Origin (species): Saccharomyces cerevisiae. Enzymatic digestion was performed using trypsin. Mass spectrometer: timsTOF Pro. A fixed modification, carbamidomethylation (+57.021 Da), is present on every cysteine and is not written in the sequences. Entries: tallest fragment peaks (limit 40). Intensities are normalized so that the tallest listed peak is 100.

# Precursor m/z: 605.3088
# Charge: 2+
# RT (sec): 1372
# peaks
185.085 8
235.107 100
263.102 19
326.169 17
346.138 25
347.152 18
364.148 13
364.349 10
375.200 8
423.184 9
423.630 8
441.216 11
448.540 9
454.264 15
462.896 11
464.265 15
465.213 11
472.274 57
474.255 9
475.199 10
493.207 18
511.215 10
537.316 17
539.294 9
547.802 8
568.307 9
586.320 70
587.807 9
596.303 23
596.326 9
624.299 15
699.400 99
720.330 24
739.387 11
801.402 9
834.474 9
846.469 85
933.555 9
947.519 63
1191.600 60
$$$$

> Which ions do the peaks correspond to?
235.107 a2
263.102 b2
326.169 internal PLD
346.138 b3-H2O
364.148 b3
375.200 internal FLN
454.264 y4-H2O
472.274 y4
493.207 b4-H2O
511.215 b4
568.307 y5-H2O
586.320 y5
596.303 p-H2O++
624.299 b5
699.400 y6
720.330 b6-H2O
846.469 y7
947.519 y8

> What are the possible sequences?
{"DFTFLNPLDK": "99%"}